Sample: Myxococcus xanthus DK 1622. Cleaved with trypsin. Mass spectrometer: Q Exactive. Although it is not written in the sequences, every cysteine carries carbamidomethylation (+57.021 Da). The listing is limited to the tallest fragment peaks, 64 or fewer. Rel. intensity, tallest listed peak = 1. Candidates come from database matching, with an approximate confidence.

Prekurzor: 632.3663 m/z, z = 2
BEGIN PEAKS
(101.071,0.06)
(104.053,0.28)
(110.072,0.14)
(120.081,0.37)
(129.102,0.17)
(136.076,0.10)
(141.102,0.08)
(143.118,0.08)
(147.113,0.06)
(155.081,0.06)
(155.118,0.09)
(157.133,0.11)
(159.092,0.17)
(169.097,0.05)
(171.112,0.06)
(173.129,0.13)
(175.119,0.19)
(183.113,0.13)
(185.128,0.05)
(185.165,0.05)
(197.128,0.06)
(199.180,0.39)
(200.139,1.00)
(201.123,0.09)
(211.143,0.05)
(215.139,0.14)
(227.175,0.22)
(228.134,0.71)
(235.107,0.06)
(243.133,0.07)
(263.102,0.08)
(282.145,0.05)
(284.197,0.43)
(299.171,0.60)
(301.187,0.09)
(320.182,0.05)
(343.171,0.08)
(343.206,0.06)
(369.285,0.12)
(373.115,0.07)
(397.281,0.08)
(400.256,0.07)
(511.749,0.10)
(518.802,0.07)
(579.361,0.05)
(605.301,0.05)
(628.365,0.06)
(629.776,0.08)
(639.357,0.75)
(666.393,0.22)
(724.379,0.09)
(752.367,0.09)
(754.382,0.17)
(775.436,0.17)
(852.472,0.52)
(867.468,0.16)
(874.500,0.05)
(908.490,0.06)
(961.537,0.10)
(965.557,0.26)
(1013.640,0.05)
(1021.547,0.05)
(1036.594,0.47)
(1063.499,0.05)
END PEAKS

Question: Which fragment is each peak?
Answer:
129.102,y1-H2O
136.076,imm Y
147.113,y1
157.133,int. IA-CO
159.092,imm W
185.128,int. IA
200.139,a2
228.134,b2
282.145,b3-NH3
299.171,b3
518.802,y8++
579.361,y4
666.393,y5
852.472,y6
965.557,y7
1036.594,y8

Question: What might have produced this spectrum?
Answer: NIAIWSYIRK [99%]

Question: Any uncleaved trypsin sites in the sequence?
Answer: 1, namely after R9.

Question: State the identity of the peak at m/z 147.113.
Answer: The m/z 147.113 peak is y1, meaning the last residue (K), charge 1+.

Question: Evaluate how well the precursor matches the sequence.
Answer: We calculate m/z 632.3640, so the error is +3.6 ppm.

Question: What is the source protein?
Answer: Tryptophan halogenase (MXAN_1285, Q1DCT1), residues 207 to 216.